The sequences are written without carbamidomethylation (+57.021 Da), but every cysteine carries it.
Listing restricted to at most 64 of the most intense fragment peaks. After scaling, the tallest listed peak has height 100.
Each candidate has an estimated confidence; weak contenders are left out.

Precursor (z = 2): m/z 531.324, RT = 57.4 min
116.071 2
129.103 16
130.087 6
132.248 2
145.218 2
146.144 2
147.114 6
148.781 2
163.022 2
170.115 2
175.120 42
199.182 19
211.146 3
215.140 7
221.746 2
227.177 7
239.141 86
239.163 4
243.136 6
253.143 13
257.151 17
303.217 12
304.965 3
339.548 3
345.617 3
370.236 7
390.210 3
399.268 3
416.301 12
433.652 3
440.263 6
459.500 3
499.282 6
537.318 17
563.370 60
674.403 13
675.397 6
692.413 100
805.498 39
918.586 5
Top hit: [Acetyl]-TLLEFLKR
Reliability: 99%
Elemental formula: C50H84N12O13
Theoretical neutral mass: 1060.6281 Da
Matched intensity: 80%
Bonds covered: 7 of 7
Stretches of unproven order: none
Peak identities:
| m/z | ion |
|---|---|
| 175.120 | y1 |
| 303.217 | y2 |
| 416.301 | y3 |
| 563.370 | y4 |
| 692.413 | y5 |
| 805.498 | y6 |
| 918.586 | y7 |
| 257.151 | b2 |
| 370.236 | b3 |
| 499.282 | b4 |
| 674.403 | y5-H2O |
| 239.141 | b2-H2O |
| 116.071 | a1 |
| 199.182 | internal LL-CO |
| 215.140 | internal LE-CO |
| 227.177 | internal LL |
| 243.136 | internal LE |

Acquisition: This one is from Homo sapiens. Protease for the digest: trypsin. MS2 fragmentation method: HCD.